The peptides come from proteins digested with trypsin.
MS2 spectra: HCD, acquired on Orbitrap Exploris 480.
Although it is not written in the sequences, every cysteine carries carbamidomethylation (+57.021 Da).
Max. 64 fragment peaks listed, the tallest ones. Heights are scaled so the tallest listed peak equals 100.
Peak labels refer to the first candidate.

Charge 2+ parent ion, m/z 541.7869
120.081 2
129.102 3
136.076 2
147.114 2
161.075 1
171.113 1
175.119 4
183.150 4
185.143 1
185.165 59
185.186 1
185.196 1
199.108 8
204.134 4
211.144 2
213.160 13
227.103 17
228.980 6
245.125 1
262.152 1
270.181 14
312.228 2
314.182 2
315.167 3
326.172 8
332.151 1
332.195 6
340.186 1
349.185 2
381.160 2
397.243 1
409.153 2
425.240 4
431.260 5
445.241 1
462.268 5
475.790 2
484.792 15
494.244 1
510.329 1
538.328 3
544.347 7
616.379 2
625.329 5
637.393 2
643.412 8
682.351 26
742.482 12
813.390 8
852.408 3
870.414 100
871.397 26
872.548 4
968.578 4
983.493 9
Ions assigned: 175.119 is y1 +R; 262.152 is y2 +S; 349.185 is y3 +S; 462.268 is y4 +L; 625.329 is y5 +Y; 682.351 is y6 +G; 813.390 is y7 +M; 870.414 is y8 +G; 983.493 is y9 +I; 213.160 is b2 +VI; 270.181 is b3 +G; 245.125 is y2-17; 332.151 is y3-17; 445.241 is y4-17; 852.408 is y8-18; 185.165 is a2; 171.113 is internal-IG; 409.153 is internal-GMGY; 136.076 is Imm-Y
Sequence: VIGMGYLSSR (confidence 0.99)
Modifications: none | Bonds covered: 9 of 9 | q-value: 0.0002 | Observed mass: 1081.559 Da | Residues the ladder does not order: none